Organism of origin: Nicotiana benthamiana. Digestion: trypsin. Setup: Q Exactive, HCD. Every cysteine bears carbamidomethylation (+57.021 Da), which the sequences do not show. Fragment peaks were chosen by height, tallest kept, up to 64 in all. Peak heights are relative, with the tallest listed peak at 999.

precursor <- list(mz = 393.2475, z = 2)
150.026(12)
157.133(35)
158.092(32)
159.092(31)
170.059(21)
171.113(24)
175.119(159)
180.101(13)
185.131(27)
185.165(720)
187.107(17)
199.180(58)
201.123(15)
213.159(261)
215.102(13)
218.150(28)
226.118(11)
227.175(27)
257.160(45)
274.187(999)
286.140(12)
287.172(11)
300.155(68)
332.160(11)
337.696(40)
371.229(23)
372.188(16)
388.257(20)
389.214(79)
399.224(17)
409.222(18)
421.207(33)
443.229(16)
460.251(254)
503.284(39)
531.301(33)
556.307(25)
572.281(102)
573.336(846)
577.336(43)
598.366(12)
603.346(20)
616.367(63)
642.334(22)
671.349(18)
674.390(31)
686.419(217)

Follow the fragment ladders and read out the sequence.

The precursor ion (m/z 393.2475, charge 2+) has a neutral mass of 784.480 Da.

From the C-terminus, the y series, with water plus one proton (19.018) as its origin:
y1 175.119: +156.101 = R
y2 274.187: +99.068 = V
y3 389.214: +115.027 = D
y4 460.251: +71.037 = A
y5 573.336: +113.085 = L/I
y6 686.419: +113.083 = L/I
From the final y ion to the whole peptide (MH+): 99.07 = V

The spectrum matches VLLADVR, whose calculated mass is 784.481 Da. The ladders do not distinguish L from I.

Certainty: 99%
Fragment matches:
y1 +R: 175.12
y2 +V: 274.19
y3 +D: 389.21
y4 +A: 460.25
y5 +L: 573.34
y5(2+): 287.17
y6 +L: 686.42
b2 +VL: 213.16
y1-17: 158.09
y2-17: 257.16
y3-17: 372.19
y4-17: 443.23
y5-17: 556.31
a2: 185.17
int DV-28: 187.11
int LL-28: 199.18
int DV: 215.10
int LL: 227.18
int ADV: 286.14
int LAD: 300.16
int LADV: 399.22